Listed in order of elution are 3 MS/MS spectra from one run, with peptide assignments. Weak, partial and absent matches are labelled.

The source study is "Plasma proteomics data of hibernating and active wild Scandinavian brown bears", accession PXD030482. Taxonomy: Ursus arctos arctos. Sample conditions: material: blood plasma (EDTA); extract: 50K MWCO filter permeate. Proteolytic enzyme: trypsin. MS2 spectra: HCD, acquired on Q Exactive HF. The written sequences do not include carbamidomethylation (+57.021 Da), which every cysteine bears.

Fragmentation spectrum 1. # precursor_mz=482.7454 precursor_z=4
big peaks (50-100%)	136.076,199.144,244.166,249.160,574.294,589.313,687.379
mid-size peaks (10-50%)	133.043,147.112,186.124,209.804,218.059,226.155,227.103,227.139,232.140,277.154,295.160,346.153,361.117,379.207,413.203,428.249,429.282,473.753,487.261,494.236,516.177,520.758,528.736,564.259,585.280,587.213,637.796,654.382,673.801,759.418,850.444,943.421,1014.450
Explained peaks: 133.043 imm C(cam), 147.112 y1, 199.144 a2, 226.155 y2-H2O, 227.139 b2, 244.166 y2, 295.160 y5++, 346.153 int. CGK, 361.117 int. CEA, 413.203 b4, 428.249 int. GEKL, 429.282 y4, 516.177 int. PECE, 520.758 b9++, 585.280 b10++, 587.213 int. PECEA, 589.313 y5, 637.796 y11++, 654.382 b6, 759.418 y7
Sequence: (+26)-VTGEKLPECEAVCGKPK (80%); or something unlisted (20%)
Neutral mass: 1926.952 Da

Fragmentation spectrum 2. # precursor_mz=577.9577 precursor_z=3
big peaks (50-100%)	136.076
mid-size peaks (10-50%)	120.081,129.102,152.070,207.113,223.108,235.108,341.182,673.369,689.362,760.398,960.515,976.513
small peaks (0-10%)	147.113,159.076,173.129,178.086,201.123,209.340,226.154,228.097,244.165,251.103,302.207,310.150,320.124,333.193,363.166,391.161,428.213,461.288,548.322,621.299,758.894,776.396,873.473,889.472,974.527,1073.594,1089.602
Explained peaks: 129.102 y1-H2O, 136.076 imm Y, 147.113 y1, 159.076 int. AS, 173.129 int. LS-CO, 201.123 int. LS, 207.113 a2, 223.108 int. SY-CO, 235.108 b2, 251.103 int. SY, 333.193 y2, 461.288 y3, 689.362 y5, 776.396 y6, 889.472 y7, 976.513 y8, 1089.602 y9
Sequence: YAASSYLSLSP(ox)DKWK (40%); or something unlisted (60%)
Neutral mass: 1730.851 Da

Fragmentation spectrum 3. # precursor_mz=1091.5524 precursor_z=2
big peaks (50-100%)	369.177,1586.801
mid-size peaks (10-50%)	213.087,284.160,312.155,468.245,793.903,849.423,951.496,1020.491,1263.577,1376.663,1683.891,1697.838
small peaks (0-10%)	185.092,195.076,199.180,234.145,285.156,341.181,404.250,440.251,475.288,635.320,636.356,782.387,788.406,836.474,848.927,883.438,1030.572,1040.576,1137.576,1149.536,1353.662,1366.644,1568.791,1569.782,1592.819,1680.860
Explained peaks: 185.092 a2, 195.076 b2-H2O, 213.087 b2, 234.145 y2, 284.160 a3, 285.156 int. GVQ, 312.155 b3, 341.181 a4, 369.177 b4, 404.250 y4, 440.251 a5, 468.245 b5, 475.288 y5, 635.320 y6, 782.387 y7, 793.903 y14++, 848.927 y15-H2O++, 849.423 y15-NH3++, 883.438 y8, 1020.491 y9, 1149.536 y10, 1263.577 y11, 1376.663 y12, 1568.791 y14-H2O, 1569.782 y14-NH3, 1586.801 y14, 1697.838 y15-NH3
Sequence: (fo)-SPVGVQPILNEHTFCAGLSK (85%); or S(fo)PVGVQPILNEHTFCAGLSK (5%)
These differ only in where the modification sits.
Calculated monoisotopic mass: 2181.0888 Da
Precursor error: +0.6 ppm
Bond coverage: 15 of 19
Neutral mass: 2181.090 Da